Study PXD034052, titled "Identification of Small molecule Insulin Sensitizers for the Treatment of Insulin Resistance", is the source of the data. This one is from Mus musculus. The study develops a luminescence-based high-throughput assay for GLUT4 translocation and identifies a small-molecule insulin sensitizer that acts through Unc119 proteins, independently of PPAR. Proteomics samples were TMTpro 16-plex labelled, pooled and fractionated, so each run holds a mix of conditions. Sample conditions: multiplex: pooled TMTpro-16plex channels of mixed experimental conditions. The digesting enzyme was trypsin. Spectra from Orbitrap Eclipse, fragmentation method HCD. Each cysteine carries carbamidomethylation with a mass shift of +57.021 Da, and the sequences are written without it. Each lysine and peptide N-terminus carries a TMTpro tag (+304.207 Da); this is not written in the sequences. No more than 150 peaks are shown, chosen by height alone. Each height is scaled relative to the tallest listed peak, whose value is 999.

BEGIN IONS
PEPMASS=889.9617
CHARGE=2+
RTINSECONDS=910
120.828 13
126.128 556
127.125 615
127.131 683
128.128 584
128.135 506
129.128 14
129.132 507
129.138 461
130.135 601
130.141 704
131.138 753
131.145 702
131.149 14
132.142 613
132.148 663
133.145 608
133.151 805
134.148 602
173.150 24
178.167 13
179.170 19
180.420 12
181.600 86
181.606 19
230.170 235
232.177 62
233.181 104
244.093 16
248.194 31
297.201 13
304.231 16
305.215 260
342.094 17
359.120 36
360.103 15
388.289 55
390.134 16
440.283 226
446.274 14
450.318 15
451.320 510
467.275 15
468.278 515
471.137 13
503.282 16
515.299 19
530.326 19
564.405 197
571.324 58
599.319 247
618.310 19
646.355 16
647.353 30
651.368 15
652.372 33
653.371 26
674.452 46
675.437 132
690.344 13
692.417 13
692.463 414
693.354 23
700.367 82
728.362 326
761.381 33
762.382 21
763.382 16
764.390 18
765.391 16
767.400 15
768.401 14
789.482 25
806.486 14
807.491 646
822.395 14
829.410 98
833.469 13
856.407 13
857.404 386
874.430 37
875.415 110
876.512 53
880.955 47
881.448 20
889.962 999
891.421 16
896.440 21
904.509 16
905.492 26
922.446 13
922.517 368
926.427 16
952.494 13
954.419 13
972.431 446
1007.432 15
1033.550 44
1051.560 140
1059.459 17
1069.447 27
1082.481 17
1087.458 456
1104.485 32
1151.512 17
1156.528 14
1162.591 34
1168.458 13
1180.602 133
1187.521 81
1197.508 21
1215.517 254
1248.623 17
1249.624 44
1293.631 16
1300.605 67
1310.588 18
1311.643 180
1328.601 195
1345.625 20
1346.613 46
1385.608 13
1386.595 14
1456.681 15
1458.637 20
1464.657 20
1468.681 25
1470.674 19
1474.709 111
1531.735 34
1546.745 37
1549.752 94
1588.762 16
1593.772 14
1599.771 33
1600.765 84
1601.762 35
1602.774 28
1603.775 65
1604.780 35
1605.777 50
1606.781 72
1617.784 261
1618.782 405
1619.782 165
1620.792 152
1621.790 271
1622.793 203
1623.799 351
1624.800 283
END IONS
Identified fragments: 889.962 (precursor++); 133.151 (reporter); 131.138 (reporter); 130.141 (reporter); 131.145 (reporter); 127.131 (reporter); 132.148 (reporter); 807.491 (y4); 127.125 (reporter); 132.142 (reporter); 133.145 (reporter); 134.148 (reporter); 130.135 (reporter); 128.128 (reporter); 126.128 (reporter); 468.278 (b1); 451.320 (y1); 129.132 (reporter); 128.135 (reporter); 129.138 (reporter); 1087.458 (b6); 972.431 (b5); 692.463 (y3); 857.404 (b4); 922.517 (y5); 728.362 (b3); 305.215 (intact tag); 1215.517 (b7); 599.319 (b2); 440.283 (a1); 564.405 (y2); 1328.601 (b8); 1311.643 (y8); 1051.560 (y6); 1180.602 (y7); 675.437 (y3-NH3); 829.410 (a4); 700.367 (a3); 1187.521 (a7); 1300.605 (a8); 571.324 (a2); 880.955 (precursor-H2O++); 674.452 (y3-H2O); 1033.550 (y6-H2O); 359.120 (int. N(deam)DQ); 1162.591 (y7-H2O); 1069.447 (b6-H2O); 905.492 (y5-NH3); 789.482 (y4-H2O); 1197.508 (b7-H2O); 1310.588 (b8-H2O); 1059.459 (a6); 342.094 (int. EN(deam)D-H2O); 390.134 (int. MEE); 244.093 (int. DQ); 1293.631 (y8-H2O); 904.509 (y5-H2O); 360.103 (int. EN(deam)D); 129.128 (reporter); 131.149 (reporter); 954.419 (b5-H2O)
Call: YMEEN(deam)DQLK
How sure: 99%
Chemical formula: C65[13C]14H125N13[15N]4O26S
Theoretical neutral mass: 1777.9053 Da
From protein: B-cell receptor-associated protein 31 (Bcap31, Q61335)
Neutral mass: 1777.909 Da
Stretches of unproven order: none